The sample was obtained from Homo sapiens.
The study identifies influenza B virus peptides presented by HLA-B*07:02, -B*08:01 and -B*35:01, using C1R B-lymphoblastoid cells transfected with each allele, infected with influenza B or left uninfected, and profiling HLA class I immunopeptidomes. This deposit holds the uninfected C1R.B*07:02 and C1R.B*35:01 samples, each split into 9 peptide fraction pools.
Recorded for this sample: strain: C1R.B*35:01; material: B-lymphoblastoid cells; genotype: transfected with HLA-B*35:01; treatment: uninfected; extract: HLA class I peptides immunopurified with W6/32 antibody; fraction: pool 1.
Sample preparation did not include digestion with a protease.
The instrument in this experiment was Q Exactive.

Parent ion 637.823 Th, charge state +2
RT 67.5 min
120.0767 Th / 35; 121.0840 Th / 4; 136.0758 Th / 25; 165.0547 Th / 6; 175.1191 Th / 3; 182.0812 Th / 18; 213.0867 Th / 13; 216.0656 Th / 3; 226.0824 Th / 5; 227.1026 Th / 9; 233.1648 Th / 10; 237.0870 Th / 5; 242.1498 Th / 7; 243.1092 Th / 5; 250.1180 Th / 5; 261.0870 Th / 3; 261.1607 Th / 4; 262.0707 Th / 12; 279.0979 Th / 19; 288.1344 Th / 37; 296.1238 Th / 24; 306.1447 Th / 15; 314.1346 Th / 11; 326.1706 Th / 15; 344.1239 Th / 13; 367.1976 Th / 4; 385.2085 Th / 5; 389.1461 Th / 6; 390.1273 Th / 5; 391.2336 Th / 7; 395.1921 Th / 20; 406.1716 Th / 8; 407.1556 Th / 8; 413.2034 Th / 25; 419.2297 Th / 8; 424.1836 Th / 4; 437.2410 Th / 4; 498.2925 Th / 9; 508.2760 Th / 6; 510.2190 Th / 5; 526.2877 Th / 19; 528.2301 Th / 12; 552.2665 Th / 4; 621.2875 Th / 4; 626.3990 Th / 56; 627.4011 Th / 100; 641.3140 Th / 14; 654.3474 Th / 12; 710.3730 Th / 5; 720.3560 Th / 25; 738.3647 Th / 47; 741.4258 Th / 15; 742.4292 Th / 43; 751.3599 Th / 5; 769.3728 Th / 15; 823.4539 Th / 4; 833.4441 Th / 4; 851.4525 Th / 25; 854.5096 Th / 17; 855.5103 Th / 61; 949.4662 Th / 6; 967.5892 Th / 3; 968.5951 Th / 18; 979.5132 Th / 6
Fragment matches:
ion	m/z
y1 +Y	182.08
y2 +N	296.12
y3 +Q	424.18
y8	949.47
b2 +DP	213.09
b3 +I	326.17
b5 +PE	552.27
b7 +SV	738.36
b8 +I	851.45
b9 +Q	979.51
y2-NH3	279.10
y3-H2O	406.17
y3-NH3	407.16
b6-H2O	621.29
b7-H2O	720.36
b8-H2O	833.44
a7	710.37
a8	823.45
int(PES)	314.13
int(PESV)	413.20
int(PIPE)	437.24
int(PESVI)	526.29
int(PESVIQ)	654.35
imm Y	136.08
Sequences that fit:
1. DPIPESVIQNY (secure)
PTMs: none
Elemental formula: C57H87N13O20
Share of listed intensity explained: 35%
Bonds covered: 7 of 10
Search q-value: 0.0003